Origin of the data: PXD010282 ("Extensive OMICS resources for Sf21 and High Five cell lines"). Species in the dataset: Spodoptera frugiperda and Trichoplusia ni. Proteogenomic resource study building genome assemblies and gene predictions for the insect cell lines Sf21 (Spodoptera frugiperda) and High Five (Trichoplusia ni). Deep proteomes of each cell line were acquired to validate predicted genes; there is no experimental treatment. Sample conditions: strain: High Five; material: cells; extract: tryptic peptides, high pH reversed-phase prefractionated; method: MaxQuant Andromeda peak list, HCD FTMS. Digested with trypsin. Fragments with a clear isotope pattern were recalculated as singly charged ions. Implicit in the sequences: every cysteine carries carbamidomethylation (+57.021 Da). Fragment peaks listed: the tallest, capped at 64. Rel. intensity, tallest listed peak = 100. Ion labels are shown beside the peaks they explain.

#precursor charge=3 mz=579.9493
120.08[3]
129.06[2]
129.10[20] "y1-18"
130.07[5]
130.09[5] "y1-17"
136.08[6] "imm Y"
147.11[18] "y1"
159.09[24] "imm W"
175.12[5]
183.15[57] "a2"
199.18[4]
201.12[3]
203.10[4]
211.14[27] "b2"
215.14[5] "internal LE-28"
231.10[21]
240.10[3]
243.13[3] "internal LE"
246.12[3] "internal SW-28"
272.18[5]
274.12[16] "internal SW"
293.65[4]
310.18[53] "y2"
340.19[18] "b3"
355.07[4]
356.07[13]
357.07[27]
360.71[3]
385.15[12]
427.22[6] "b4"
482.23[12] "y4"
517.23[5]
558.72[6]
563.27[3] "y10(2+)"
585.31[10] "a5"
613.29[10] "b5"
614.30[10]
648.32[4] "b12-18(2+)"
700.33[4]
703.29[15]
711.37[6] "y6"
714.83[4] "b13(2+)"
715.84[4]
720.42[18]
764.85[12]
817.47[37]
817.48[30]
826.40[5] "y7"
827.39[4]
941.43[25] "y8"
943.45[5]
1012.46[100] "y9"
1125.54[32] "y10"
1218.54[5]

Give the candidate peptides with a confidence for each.
PLESWIADDTKGDYK
Confidence: 0.99
Other possibilities: -

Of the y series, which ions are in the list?
y1, y2, y4, y6, y7, y8, y9 and y10.

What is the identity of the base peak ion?
m/z 1012.46 corresponds to y9, i.e. the last 9 residues (ADDTKGDYK), charge 1+.

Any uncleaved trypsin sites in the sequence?
missed=1; after K11.